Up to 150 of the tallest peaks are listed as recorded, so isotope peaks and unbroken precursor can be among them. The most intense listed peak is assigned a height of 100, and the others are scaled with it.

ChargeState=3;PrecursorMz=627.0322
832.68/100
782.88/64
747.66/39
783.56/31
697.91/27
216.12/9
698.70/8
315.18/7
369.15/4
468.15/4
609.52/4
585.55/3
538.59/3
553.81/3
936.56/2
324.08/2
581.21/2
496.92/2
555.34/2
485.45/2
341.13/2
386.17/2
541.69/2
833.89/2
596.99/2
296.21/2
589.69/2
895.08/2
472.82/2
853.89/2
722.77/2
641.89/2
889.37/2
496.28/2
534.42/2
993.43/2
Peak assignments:
y5: 585.55
y12(2+): 697.91
y13(2+): 747.66
y14(2+): 782.88
y15(2+): 832.68
b2: 216.12
b3: 315.18
b5: 485.45
b4-NH3: 369.15
b5-NH3: 468.15
b6-NH3: 581.21
Peptide call: TNVAVLTILQQIGLHMK
Match confidence: near certain
Not ruled out: none close
Chemical formula: C84H147N23O23S
Precursor error: -0.7 ppm
Matched intensity: 75%
Cleavages seen: 5 of 16
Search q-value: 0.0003
Neutral mass: 1878.075 Da
Stretches of unproven order: T1-N2, L6-I12, G13-K17

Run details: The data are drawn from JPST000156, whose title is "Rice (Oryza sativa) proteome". The sample analysed here came from Oryza sativa. Experimental condition: material: undifferentiated cultured cells; extract: tryptic digest. Proteins were proteolysed with trypsin. The experiment used LTQ Orbitrap as its mass spectrometer. Fragments were measured at unit resolution, so match them within 0.5 m/z.